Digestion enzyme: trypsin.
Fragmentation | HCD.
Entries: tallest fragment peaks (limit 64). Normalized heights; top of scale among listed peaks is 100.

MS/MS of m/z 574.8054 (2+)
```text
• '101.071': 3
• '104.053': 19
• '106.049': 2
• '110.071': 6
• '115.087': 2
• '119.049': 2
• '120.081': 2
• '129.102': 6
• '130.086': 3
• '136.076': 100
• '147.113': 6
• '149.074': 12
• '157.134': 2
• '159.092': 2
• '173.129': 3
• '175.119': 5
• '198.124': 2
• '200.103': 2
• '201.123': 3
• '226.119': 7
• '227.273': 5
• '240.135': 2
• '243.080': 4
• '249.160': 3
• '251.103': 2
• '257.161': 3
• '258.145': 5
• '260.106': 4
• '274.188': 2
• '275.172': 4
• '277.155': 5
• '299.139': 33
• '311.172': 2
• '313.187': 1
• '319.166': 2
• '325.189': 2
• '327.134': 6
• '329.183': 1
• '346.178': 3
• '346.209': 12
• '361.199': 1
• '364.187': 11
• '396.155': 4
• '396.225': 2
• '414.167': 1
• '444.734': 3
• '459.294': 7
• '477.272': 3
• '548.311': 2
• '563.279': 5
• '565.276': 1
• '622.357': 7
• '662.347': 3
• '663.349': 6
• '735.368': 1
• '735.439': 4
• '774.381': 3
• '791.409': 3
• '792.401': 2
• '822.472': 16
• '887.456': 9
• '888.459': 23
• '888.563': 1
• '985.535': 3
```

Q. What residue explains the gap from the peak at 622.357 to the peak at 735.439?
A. A gap of 113.082 fits leucine or isoleucine (L/I), residue mass 113.084.

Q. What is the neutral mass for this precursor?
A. 1147.596 Da, i.e. (m/z − 1.00728) × 2.

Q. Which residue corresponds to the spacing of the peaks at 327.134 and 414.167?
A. They sit 87.033 apart, and that matches serine (S) (residue mass 87.032).

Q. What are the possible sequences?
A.
1. YYSLYIAQK - very high, 99%

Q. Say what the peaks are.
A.
| m/z | ion |
|---|---|
| 136.076 | immonium Y |
| 299.139 | a2 |
| 822.472 | y7 |
| 346.209 | y3 |
| 364.187 | internal YSL |
| 459.294 | y4 |
| 622.357 | y5 |
| 129.102 | y1-H2O |
| 147.113 | y1 |
| 327.134 | b2 |
| 258.145 | y2-NH3 |
| 277.155 | internal LY |
| 275.172 | y2 |
| 396.155 | b3-H2O |
| 735.439 | y6 |
| 985.535 | y8 |
| 249.160 | internal LY-CO |
| 173.129 | internal SL-CO |
| 101.071 | immonium Q |
| 477.272 | internal SLYI |
| 346.178 | internal YSL-H2O |
| 257.161 | y2-H2O |
| 201.123 | internal SL |
| 130.086 | y1-NH3 |
| 200.103 | internal AQ |
| 251.103 | internal YS |
| 329.183 | y3-NH3 |
| 414.167 | b3 |
| 313.187 | internal IAQ |

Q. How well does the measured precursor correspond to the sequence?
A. Error in ppm: +4.3 (calculated m/z 574.8030).

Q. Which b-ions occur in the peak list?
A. b2 and b3.

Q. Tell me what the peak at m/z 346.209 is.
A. m/z 346.209 is identified as y3, representing the last 3 residues (AQK), charge 1+.

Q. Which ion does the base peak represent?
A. That peak, m/z 136.076, is immonium Y: the immonium ion of tyrosine.